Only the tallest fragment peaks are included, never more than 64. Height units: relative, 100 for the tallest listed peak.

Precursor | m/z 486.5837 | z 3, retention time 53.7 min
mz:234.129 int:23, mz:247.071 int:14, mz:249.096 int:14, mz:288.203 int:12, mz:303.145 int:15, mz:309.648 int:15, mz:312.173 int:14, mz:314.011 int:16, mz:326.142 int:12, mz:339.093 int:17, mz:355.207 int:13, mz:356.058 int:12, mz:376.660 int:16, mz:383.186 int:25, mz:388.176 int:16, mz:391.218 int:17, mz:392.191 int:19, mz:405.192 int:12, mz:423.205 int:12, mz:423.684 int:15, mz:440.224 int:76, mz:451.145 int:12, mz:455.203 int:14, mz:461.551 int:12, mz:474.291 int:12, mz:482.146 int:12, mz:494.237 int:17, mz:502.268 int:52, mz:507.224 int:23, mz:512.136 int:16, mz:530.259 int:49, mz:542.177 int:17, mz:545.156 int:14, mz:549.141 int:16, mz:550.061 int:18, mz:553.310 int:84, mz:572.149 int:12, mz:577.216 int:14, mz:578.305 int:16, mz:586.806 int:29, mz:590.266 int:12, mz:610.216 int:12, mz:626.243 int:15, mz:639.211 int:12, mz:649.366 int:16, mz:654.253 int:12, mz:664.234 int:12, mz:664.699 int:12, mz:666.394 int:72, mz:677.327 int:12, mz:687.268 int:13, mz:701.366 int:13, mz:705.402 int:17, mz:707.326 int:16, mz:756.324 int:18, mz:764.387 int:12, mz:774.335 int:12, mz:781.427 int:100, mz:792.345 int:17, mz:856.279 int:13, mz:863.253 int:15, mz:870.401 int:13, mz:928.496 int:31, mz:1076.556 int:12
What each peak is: 312.173 [y2], 383.186 [b4], 391.218 [y6^2+], 392.191 [int. PFF], 423.205 [y3-17], 440.224 [y3], 530.259 [b5], 553.310 [y4], 578.305 [y9-17^2+], 586.806 [y9^2+], 649.366 [y5-17], 666.394 [y5], 677.327 [b6], 764.387 [y6-17], 774.335 [b7-18], 781.427 [y6], 792.345 [b7], 928.496 [y7]
Top candidate: PSTPFFDLLQHR, probability 99%
Theoretical neutral mass: 1456.7463 Da
Precursor error: -11.7 ppm
Matched intensity: 47%
Bond coverage: 8 of 11
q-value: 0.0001
Neutral mass: 1456.729 Da

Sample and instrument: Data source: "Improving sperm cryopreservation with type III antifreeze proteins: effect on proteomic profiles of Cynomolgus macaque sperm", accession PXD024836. Experimental condition: organism: Macaca fascicularis; material: sperm. The proteins were cleaved with trypsin. What were the spectra measured on? timsTOF Pro.